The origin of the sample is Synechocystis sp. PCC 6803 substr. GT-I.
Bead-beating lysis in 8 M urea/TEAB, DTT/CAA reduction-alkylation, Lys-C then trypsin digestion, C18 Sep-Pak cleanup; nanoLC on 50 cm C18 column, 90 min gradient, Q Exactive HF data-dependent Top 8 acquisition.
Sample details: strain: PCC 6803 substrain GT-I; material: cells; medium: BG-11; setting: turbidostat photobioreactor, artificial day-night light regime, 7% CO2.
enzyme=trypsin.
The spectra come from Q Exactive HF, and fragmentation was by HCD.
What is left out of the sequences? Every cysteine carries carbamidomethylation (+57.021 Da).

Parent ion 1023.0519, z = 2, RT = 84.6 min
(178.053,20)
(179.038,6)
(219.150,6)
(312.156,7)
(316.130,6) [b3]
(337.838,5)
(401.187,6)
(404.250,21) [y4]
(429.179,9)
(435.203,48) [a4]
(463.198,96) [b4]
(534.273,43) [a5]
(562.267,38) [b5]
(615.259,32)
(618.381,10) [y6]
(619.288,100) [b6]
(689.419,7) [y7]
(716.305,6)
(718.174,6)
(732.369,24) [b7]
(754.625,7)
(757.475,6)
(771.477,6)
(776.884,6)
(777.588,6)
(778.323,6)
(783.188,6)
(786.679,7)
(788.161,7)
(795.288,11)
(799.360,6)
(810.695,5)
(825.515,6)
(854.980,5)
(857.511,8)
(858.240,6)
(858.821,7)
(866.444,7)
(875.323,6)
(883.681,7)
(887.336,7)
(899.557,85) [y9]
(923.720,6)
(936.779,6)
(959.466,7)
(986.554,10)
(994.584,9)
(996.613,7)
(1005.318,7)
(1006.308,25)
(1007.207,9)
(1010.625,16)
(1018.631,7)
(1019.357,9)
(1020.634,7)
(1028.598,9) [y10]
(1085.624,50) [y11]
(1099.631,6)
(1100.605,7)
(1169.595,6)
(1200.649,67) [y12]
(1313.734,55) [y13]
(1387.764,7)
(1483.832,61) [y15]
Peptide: [-17.0265]-QGFFVGLLDGEPIATISAVK
How sure: confident
Modified residues: cyclisation to pyroglutamate on the N-terminus; Chemical formula: C96H149N21O28; Calculated mass: 2044.0881 Da; Mass error: +0.6 ppm; Intensity explained: 65%; Bond coverage: 12 of 19; Protein's organism: Synechocystis sp.; Observed mass: 2044.089 Da